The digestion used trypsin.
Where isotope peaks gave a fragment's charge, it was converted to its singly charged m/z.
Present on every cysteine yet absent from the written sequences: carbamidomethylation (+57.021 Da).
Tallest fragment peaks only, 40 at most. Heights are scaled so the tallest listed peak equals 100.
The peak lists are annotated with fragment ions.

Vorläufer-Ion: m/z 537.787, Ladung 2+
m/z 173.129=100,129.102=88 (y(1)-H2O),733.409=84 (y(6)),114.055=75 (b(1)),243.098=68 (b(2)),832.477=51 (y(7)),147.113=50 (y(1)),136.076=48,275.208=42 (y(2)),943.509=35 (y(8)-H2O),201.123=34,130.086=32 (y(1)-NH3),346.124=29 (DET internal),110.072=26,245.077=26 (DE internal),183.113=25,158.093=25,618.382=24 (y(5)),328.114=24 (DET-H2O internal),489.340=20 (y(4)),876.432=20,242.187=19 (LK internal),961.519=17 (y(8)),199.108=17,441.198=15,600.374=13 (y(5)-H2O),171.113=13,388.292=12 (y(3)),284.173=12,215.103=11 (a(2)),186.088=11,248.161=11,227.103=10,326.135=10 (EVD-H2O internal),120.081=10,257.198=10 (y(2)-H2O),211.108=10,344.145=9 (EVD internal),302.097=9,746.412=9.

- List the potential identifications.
  (ac)-AEVDETLKK
Match probability: 99%